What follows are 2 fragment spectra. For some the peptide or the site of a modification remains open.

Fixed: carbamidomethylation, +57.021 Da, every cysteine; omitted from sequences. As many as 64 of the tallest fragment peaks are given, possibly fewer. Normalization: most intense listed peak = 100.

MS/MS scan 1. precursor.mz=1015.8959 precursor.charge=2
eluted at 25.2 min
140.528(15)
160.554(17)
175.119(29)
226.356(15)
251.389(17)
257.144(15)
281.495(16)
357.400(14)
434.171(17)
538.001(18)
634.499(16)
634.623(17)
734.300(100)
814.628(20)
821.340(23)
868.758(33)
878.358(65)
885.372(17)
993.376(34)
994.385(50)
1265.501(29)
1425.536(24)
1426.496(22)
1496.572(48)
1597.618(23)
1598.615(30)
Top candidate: not identified
Measured neutral mass: 2029.777 Da

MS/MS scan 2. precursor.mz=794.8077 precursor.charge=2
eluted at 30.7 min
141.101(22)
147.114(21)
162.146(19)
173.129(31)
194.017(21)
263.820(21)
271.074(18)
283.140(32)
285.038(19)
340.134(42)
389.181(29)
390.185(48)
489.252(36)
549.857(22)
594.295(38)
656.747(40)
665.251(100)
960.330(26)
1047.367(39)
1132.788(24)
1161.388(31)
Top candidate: no peptide assigned
Measured neutral mass: 1587.601 Da

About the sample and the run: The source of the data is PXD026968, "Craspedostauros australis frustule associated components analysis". Biological source: Craspedostauros australis. The proteins had been digested by trypsin. Mass spectrometer used: Q Exactive HF.